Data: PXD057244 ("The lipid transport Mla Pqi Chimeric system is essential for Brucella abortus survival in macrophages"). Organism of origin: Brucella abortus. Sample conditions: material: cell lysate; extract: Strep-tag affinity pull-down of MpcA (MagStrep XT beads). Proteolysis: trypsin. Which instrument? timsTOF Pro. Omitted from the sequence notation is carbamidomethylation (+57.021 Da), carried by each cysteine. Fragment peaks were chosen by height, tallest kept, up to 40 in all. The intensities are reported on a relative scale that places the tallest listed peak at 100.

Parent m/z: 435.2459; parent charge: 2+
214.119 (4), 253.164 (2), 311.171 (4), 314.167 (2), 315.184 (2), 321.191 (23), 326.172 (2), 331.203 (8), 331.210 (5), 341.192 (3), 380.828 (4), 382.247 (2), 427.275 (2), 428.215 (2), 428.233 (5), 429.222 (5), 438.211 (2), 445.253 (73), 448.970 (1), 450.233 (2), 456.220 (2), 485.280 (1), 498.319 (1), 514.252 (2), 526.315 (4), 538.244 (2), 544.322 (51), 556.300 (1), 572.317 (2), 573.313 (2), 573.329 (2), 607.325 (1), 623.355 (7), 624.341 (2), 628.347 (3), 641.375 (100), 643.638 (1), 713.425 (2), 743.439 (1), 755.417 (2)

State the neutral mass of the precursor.
M = (m/z − 1.00728) × 2 = 868.477 Da.

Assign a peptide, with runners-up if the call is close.
DLPVNVGR [secure, 99%]

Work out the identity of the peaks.
214.119 int. VN, 311.171 int. PVN, 321.191 y6^2, 326.172 b3, 331.210 y3, 445.253 y4, 544.322 y5, 641.375 y6